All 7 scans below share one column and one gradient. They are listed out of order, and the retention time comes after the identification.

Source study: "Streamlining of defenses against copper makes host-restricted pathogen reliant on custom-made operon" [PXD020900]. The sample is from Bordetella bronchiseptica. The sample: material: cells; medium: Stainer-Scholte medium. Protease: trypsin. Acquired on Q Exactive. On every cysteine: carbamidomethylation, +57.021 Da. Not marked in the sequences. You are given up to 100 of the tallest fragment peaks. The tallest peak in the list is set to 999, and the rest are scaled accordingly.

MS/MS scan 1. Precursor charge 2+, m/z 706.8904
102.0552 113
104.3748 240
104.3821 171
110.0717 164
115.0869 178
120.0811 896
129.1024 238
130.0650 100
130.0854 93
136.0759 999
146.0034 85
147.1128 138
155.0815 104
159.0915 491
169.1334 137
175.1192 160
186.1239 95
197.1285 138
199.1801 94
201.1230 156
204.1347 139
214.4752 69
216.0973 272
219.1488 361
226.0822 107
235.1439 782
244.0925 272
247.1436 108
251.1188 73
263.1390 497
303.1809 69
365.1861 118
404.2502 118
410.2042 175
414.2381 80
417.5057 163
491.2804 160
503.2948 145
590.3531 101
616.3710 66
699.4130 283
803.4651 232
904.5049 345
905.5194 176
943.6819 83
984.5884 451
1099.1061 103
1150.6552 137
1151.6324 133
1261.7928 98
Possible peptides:
1) YVFVTGGVVSSLGK, 0.99
Peak assignments: imm. F at 120.0811 | y1-H2O at 129.1024 | y1-NH3 at 130.0854 | imm. Y at 136.0759 | y1 at 147.1128 | y2-H2O at 186.1239 | int. VT at 201.1230 | y2 at 204.1347 | int. TGG at 216.0973 | int. VF-CO at 219.1488 | a2 at 235.1439 | int. VF at 247.1436 | b2 at 263.1390 | y4 at 404.2502 | b3 at 410.2042 | y5 at 491.2804 | y6 at 590.3531 | y9 at 803.4651 | y10 at 904.5049 | y12 at 1150.6552
Eluted at 178.3 min

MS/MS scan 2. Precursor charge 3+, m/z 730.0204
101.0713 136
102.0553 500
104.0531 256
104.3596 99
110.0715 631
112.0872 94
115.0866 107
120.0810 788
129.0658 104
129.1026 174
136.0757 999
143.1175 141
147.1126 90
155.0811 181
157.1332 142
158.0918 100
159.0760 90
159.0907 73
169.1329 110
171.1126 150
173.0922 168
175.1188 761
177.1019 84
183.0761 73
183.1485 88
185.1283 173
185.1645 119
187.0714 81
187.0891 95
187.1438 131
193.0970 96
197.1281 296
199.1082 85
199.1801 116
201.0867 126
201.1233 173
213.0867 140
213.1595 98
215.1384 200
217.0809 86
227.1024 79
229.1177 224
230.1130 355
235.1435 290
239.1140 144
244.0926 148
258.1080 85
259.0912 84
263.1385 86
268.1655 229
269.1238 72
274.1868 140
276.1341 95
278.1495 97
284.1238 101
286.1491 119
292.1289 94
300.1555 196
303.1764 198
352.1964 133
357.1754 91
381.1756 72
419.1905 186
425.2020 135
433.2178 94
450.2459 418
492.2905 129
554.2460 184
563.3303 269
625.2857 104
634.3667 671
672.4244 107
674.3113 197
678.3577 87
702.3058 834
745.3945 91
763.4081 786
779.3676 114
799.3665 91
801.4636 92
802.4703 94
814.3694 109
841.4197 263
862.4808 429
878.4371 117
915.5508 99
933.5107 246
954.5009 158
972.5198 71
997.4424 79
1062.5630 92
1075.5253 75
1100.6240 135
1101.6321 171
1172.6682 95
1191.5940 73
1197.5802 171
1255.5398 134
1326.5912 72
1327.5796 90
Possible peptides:
1) MMRPGEPPTEEAVEALFQR, 0.99
Peak assignments: imm. Q at 101.0713 | imm. E at 102.0553 | imm. M at 104.0531 | imm. R-NH3 at 112.0872 | imm. F at 120.0810 | y1-NH3 at 158.0918 | y1 at 175.1188 | int. PGE at 284.1238 | y2-NH3 at 286.1491 | int. EAV at 300.1555 | y2 at 303.1764 | int. PGEP at 381.1756 | b3 at 419.1905 | int. EPPT at 425.2020 | y3-NH3 at 433.2178 | y3 at 450.2459 | int. PPTEE at 554.2460 | y4 at 563.3303 | int. PPTEEA at 625.2857 | y5 at 634.3667 | a6 at 674.3113 | b6 at 702.3058 | y6-H2O at 745.3945 | y6 at 763.4081 | b7 at 799.3665 | y7 at 862.4808 | y8 at 933.5107 | y17-H2O^2 at 954.5009 | b9 at 997.4424 | y9 at 1062.5630 | y10 at 1191.5940 | b11 at 1255.5398 | b12 at 1326.5912
Eluted at 186.2 min

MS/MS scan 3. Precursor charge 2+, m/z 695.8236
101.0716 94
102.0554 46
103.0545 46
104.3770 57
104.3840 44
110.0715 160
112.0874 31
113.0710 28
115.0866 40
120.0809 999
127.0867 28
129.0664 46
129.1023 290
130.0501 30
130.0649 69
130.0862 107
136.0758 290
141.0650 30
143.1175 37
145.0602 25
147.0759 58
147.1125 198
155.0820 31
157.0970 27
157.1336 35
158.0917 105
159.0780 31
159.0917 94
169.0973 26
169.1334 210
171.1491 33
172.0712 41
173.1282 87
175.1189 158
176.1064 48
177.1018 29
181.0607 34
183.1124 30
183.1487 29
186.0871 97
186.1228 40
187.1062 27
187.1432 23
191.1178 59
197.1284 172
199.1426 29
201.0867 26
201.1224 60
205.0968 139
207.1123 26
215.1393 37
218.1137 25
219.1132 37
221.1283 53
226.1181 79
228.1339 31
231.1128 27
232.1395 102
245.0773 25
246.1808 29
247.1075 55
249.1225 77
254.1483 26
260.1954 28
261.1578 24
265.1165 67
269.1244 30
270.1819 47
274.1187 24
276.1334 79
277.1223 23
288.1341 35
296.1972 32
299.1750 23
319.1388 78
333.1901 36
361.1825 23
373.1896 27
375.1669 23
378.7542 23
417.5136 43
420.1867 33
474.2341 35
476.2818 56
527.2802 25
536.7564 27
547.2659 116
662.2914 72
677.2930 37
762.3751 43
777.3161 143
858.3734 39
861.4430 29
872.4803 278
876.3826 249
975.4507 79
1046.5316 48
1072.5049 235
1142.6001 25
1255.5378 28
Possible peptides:
1) FGNPVVDDWEGR, 0.99
Peak assignments: imm. E at 102.0554 | imm. R-NH3 at 112.0874 | imm. F at 120.0809 | y1-NH3 at 158.0917 | imm. W at 159.0917 | y1 at 175.1189 | a2 at 177.1018 | b2 at 205.0968 | y2 at 232.1395 | int. GNP at 269.1244 | int. PVV at 296.1972 | b3 at 319.1388 | y3 at 361.1825 | y9^2 at 536.7564 | y4 at 547.2659 | y5 at 662.2914 | y6 at 777.3161 | y7-H2O at 858.3734 | y7 at 876.3826 | y8 at 975.4507 | y9 at 1072.5049
Eluted at 154.5 min

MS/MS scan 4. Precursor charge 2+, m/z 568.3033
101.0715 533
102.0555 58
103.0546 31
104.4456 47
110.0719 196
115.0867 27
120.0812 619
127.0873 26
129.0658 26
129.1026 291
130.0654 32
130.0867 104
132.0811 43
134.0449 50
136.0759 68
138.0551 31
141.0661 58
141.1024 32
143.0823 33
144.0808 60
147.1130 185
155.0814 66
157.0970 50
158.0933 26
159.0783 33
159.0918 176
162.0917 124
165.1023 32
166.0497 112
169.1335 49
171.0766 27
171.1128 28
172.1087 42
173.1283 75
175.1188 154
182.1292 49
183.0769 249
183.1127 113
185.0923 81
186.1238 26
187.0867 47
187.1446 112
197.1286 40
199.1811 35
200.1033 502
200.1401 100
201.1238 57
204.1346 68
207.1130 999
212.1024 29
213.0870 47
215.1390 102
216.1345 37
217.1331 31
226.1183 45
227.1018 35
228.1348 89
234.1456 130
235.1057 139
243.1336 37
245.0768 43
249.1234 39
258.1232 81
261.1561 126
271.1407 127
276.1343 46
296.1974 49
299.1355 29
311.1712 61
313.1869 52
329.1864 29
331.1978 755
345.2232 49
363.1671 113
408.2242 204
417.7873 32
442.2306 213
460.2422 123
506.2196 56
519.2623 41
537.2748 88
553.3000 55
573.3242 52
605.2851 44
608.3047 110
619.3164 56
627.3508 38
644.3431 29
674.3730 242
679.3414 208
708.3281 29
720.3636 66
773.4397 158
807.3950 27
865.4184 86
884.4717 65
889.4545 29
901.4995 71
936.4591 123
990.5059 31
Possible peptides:
1) SFQVTIEPSK, 0.99
Peak assignments: imm. Q at 101.0715 | imm. E at 102.0555 | imm. F at 120.0812 | y1-H2O at 129.1026 | y1-NH3 at 130.0867 | y1 at 147.1130 | a2 at 207.1130 | y2-H2O at 216.1345 | y2 at 234.1456 | b2 at 235.1057 | y3-H2O at 313.1869 | y3 at 331.1978 | b3 at 363.1671 | y4-H2O at 442.2306 | y4 at 460.2422 | y5 at 573.3242 | y6 at 674.3730 | y7 at 773.4397 | y8-NH3 at 884.4717 | y8 at 901.4995
Likely co-fragmented peptide: AQAWAAEFGGK (2+), giving b2 at 200.1033 | y2 at 204.1346 | y3 at 261.1561 | b3 at 271.1407 | y4 at 408.2242 | y6 at 608.3047 | y7 at 679.3414 | y8 at 865.4184 | y9 at 936.4591
Eluted at 115.2 min

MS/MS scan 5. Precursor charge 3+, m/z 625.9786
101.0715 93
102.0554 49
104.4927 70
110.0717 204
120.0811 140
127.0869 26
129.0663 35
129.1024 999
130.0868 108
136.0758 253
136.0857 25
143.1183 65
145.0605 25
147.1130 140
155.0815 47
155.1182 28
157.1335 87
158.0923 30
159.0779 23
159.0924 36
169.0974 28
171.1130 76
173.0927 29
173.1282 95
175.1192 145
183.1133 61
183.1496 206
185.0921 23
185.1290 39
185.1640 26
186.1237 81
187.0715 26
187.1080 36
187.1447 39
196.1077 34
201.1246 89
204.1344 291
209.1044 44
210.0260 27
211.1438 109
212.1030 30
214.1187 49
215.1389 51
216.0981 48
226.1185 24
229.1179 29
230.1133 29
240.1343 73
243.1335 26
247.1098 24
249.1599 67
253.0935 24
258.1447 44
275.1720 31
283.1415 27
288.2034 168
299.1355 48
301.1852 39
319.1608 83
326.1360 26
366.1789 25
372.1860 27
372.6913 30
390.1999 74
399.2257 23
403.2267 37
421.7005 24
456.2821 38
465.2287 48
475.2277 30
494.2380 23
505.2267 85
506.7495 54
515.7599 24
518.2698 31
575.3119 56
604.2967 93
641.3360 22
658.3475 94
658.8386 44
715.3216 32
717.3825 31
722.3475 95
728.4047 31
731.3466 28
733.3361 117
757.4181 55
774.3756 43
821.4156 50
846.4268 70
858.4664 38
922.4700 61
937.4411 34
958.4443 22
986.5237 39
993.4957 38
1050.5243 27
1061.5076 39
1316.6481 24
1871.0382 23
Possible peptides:
1) LGLDHAHANTLEVDADGK, 0.99
Peak assignments: imm. E at 102.0554 | imm. H at 110.0717 | y1-H2O at 129.1024 | y1-NH3 at 130.0868 | a2 at 143.1183 | y1 at 147.1130 | b2 at 171.1130 | y2-H2O at 186.1237 | y2-NH3 at 187.1080 | y2 at 204.1344 | y3 at 319.1608 | int. LDH at 366.1789 | y4-H2O at 372.1860 | b7^2 at 372.6913 | y4 at 390.1999 | b4 at 399.2257 | b9^2 at 465.2287 | y5 at 505.2267 | b10-H2O^2 at 506.7495 | b10^2 at 515.7599 | b5-H2O at 518.2698 | y6 at 604.2967 | y7-H2O at 715.3216 | y7 at 733.3361 | y8 at 846.4268 | y10 at 1061.5076
Likely co-fragmented peptide: LSGATVM(ox)ATDLR (2+), giving y1 at 175.1192 | b2 at 201.1246 | b3 at 258.1447 | y2 at 288.2034 | y5 at 575.3119 | y6 at 722.3475 | y7 at 821.4156 | y8 at 922.4700 | y10 at 1050.5243
Eluted at 96.0 min

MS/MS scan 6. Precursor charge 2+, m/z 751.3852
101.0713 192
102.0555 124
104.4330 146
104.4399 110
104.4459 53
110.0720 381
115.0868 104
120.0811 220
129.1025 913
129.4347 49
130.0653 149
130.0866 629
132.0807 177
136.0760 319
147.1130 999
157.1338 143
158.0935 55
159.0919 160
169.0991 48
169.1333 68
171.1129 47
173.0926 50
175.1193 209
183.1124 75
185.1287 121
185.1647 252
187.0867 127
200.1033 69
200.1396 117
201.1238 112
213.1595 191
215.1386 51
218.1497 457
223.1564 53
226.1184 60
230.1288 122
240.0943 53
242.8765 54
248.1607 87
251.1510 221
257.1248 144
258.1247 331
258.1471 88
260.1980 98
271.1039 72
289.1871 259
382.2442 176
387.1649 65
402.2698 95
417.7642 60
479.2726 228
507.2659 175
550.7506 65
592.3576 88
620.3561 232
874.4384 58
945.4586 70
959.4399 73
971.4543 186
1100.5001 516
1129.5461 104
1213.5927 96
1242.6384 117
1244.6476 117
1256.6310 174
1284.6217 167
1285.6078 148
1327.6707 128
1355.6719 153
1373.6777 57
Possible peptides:
1) AWEAIREDEIAAK, 0.99
Peak assignments: imm. E at 102.0555 | y1-H2O at 129.1025 | y1-NH3 at 130.0866 | y1 at 147.1130 | imm. W at 159.0919 | y2-H2O at 200.1396 | y2-NH3 at 201.1238 | y2 at 218.1497 | a2 at 230.1288 | b2 at 258.1247 | y3 at 289.1871 | b3 at 387.1649 | y4 at 402.2698 | b9^2 at 550.7506 | b8 at 971.4543 | b9 at 1100.5001 | b10 at 1213.5927 | y11 at 1244.6476 | a11 at 1256.6310 | b11 at 1284.6217 | a12 at 1327.6707 | b12 at 1355.6719
Eluted at 112.6 min

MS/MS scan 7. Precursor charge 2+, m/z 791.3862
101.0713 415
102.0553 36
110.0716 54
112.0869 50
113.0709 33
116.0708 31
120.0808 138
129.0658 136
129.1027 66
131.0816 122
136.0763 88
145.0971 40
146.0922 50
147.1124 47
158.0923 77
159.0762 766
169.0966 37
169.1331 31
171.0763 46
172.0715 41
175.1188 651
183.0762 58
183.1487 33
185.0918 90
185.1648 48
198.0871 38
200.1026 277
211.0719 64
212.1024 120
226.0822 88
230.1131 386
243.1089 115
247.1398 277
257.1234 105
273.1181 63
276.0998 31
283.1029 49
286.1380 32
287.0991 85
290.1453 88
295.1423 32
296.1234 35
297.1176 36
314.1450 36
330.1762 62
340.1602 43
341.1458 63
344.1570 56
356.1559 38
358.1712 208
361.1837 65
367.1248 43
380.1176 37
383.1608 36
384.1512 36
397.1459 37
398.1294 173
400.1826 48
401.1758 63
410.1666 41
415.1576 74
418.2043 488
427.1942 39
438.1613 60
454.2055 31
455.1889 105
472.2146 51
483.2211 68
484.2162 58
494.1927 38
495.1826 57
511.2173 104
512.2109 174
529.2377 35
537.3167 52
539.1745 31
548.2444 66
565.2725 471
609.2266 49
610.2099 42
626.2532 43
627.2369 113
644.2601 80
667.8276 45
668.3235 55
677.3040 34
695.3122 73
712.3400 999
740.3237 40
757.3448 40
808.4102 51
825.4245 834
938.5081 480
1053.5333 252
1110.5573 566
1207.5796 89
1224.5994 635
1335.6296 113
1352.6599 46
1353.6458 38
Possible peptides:
1) TGAQNGDIIFFGADR, 0.99
Peak assignments: imm. Q at 101.0713 | imm. R-NH3 at 112.0869 | imm. F at 120.0808 | int. GA at 129.0658 | a2 at 131.0816 | y1-NH3 at 158.0923 | b2 at 159.0762 | int. NG at 172.0715 | y1 at 175.1188 | int. AQ at 200.1026 | b3-H2O at 212.1024 | b3 at 230.1131 | int. QN at 243.1089 | int. GAQ at 257.1234 | y2-NH3 at 273.1181 | int. GDI at 286.1380 | int. NGD at 287.0991 | y2 at 290.1453 | int. FF at 295.1423 | int. AQN at 314.1450 | a4 at 330.1762 | b4-H2O at 340.1602 | b4-NH3 at 341.1458 | y3-NH3 at 344.1570 | b4 at 358.1712 | y3 at 361.1837 | int. NGDI at 400.1826 | y4-NH3 at 401.1758 | int. QNGD at 415.1576 | y4 at 418.2043 | b5-H2O at 454.2055 | b5-NH3 at 455.1889 | b5 at 472.2146 | b6-NH3 at 512.2109 | b6 at 529.2377 | y5-NH3 at 548.2444 | y5 at 565.2725 | b7-H2O at 626.2532 | b7-NH3 at 627.2369 | b7 at 644.2601 | y12-H2O^2 at 667.8276 | y12-NH3^2 at 668.3235 | y6-NH3 at 695.3122 | y6 at 712.3400 | b8-NH3 at 740.3237 | b8 at 757.3448 | y7 at 825.4245 | y8 at 938.5081 | y9 at 1053.5333 | y10 at 1110.5573 | y11-NH3 at 1207.5796 | y11 at 1224.5994 | y12-NH3 at 1335.6296 | y12 at 1352.6599
Eluted at 174.5 min